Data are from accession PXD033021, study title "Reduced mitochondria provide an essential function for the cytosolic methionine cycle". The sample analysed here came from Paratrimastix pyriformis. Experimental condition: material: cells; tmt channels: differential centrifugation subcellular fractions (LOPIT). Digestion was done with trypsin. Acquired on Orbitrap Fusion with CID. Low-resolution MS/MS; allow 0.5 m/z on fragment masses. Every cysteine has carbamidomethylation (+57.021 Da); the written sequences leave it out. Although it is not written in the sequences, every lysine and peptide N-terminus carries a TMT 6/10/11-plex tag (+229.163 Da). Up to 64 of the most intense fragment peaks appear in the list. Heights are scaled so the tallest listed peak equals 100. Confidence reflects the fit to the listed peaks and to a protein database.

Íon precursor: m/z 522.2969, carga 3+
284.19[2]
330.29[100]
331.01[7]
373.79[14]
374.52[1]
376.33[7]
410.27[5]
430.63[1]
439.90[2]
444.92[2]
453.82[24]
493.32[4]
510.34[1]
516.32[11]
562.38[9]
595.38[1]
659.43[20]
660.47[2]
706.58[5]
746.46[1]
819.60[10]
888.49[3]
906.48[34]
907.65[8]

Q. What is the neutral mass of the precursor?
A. From (m/z − 1.00728) × 3 we get 1563.869 Da.

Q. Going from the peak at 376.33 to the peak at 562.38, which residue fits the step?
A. The residue mass of tryptophan (W) is 186.08, which matches the gap of 186.05.

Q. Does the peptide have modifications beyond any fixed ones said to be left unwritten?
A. No.

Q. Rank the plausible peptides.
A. FDVDLSPWK
Estimated probability: 99%

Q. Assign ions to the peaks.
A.
330.29  y3++
373.79  y4++
376.33  y1+
410.27  b5++
444.92  b6-H2O++
453.82  b6++
493.32  b7-H2O++
516.32  p-H2O+++
562.38  y2+
659.43  y3+
660.47  y3+ isotope
706.58  b4+
746.46  y4+
819.60  b5+
888.49  b6-H2O+
906.48  b6+
907.65  b6+ isotope

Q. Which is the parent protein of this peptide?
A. SWIB/MDM2 and DEK domain protein (PAPYR_3864, A0ABQ8UNX2), residues 71 to 79.